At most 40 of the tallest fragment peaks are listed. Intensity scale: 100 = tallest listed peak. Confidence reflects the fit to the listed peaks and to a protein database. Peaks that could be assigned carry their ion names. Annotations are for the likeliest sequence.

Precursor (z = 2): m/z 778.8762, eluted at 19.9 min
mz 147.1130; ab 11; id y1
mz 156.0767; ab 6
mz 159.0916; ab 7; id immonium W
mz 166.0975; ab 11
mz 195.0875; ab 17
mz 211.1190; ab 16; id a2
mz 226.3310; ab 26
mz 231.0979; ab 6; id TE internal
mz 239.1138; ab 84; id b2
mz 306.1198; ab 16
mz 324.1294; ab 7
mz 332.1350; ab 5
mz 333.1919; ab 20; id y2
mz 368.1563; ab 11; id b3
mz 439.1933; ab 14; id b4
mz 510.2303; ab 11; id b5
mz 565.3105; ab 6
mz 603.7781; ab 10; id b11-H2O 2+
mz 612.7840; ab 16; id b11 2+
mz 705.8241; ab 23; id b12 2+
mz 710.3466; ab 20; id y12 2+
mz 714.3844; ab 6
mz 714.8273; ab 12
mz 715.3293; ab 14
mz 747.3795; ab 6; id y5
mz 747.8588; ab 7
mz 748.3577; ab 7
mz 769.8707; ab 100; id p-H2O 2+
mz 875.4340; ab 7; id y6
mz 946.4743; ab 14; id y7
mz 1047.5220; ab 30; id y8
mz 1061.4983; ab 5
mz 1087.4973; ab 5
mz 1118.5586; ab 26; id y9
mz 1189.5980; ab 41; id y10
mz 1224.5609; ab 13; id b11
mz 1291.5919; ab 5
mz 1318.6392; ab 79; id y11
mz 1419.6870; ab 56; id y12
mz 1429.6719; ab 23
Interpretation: HTEAATAQREEWK (99%)
PTMs: none | Chemical formula: C66H101N21O23 | Calculated mass: 1555.7379 Da | Cleavages seen: 10 of 12 | Source protein: Heterogeneous nuclear ribonucleoprotein D0 (Hnrnpd, Q9JJ54) | Location: 84-96 | Order taken from the database: R9-E11

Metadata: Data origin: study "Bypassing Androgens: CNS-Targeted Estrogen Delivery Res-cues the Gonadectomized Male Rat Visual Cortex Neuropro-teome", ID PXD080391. Sample: Rattus norvegicus. Enzyme used for proteolysis: trypsin. Instrument | Orbitrap Exploris 480.